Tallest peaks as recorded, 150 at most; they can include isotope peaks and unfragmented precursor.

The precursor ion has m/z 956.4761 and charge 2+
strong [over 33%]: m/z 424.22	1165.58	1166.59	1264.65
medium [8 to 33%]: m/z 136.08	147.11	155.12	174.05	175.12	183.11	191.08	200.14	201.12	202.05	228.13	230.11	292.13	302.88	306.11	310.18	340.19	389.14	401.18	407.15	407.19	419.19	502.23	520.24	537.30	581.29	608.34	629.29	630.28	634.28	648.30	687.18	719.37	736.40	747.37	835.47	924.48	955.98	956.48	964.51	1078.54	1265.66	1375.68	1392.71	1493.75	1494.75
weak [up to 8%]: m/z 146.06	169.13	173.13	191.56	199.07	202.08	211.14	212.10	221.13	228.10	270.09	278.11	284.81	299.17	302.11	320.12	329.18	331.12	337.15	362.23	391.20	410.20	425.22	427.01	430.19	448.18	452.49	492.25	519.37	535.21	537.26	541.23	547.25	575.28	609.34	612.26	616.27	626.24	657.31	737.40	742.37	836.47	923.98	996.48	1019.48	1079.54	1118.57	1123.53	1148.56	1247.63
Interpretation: LSW[Dioxidation]TQVSNEVQALNYK (prob. 0.90)
Modified residues: dioxidation on W3
Elemental formula: C84H130N22O29
Mass error: +0.1 ppm
Share of listed intensity explained: 72%
From protein: Titin (Ttn, A2ASS6)
Residues: 26636-26651
Organism: Mus musculus
Neutral mass: 1910.938 Da
Order taken from the database: L1-S2
Annotated peaks: imm(Y) 136.08 | y1 147.11 | a2 173.13 | b2-H2O 183.11 | internal-QV-CO 200.14 | b2 201.12 | internal-SN 202.08 | internal-TQ-H2O 212.10 | internal-QV 228.13 | internal-TQ 230.11 | internal-NY 278.11 | internal-W[Dioxidation]T-CO 292.13 | internal-VQA 299.17 | internal-W[Dioxidation]T-H2O 302.11 | internal-SW[Dioxidation] 306.11 | y2 310.18 | internal-W[Dioxidation]T 320.12 | internal-TQV 329.18 | internal-SNE 331.12 | internal-SW[Dioxidation]T-H2O 389.14 | a3 391.20 | b3-H2O 401.18 | internal-SW[Dioxidation]T 407.15 | y3-NH3 407.19 | b3 419.19 | y3 424.22 | y3 isotope 425.22 | internal-VSNE 430.19 | internal-W[Dioxidation]TQ 448.18 | a4 492.25 | b4-H2O 502.23 | b4 520.24 | internal-SW[Dioxidation]TQ 535.21 | y4 537.30 | internal-W[Dioxidation]TQV 547.25 | y5 608.34 | y5 isotope 609.34 | b5-H2O 630.28 | b5 648.30 | y6-NH3 719.37 | y6 736.40 | y6 isotope 737.40 | b6 747.37 | y7 835.47 | y7 isotope 836.47 | y8 964.51 | y9 1078.54 | y9 isotope 1079.54 | y10-NH3 1148.56 | y10 1165.58 | y10 isotope 1166.59 | y11-NH3 1247.63 | y11 1264.65 | y11 isotope 1265.66 | y12-NH3 1375.68 | y12 1392.71 | y13 1493.75 | y13 isotope 1494.75

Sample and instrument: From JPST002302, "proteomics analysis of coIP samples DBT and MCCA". The biological material was derived from Mus musculus. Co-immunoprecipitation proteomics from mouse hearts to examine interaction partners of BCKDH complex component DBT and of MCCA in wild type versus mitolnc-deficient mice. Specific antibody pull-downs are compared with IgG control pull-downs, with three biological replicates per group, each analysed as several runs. Conditions of this sample: genotype: wild type; treatment: anti-MCCA antibody pull-down. Proteins were subjected to digestion with trypsin. The instrument was Q Exactive, and the fragmentation method was HCD.